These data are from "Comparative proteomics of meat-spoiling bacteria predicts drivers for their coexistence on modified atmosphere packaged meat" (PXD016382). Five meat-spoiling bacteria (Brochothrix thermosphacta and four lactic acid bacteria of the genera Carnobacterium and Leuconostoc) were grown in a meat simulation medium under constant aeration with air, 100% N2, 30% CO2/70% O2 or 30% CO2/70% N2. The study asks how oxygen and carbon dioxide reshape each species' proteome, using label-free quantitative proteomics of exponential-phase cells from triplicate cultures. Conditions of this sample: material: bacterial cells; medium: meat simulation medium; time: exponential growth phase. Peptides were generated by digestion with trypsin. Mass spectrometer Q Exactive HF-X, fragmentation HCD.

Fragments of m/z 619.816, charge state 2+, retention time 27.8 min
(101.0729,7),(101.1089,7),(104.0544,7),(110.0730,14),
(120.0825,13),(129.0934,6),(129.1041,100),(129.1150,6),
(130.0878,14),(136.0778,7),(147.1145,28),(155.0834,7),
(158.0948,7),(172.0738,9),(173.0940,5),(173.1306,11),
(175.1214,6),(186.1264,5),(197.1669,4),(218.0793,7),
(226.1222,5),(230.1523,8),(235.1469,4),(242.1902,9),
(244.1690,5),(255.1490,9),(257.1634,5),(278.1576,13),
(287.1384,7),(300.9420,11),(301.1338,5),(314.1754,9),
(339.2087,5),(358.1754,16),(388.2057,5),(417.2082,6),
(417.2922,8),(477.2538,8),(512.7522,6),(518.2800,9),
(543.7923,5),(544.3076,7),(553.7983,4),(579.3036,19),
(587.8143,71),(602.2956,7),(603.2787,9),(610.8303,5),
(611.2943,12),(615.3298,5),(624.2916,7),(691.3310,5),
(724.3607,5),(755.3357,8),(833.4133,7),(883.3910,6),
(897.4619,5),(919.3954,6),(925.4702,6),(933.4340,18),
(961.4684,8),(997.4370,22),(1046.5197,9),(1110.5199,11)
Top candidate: KLNQMM[Oxidation]AQMK
Confidence: 95%
Modified residues: oxidation on M6
Calculated monoisotopic mass: 1237.5981 Da
Matched intensity: 58%
Cleavages seen: 9 of 9
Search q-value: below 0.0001
Precursor neutral mass: 1237.617 Da
Fragment matches: 101.07: immonium Q; 101.11: a1; 104.05: immonium M; 129.10: y1-H2O; 130.09: y1-NH3; 147.11: y1; 242.19: b2; 278.16: y2; 339.21: b3-NH3; 388.21: y3-H2O; 417.21: b7++; 477.25: y4; 587.81: precursor-CH4SO++; 611.29: precursor-NH3++; 615.33: b5; 624.29: y5; 691.33: y6-CH4SO; 755.34: y6; 833.41: b7; 883.39: y7; 933.43: y8-CH4SO; 961.47: b8; 997.44: y8; 1046.52: y9-CH4SO; 1110.52: y9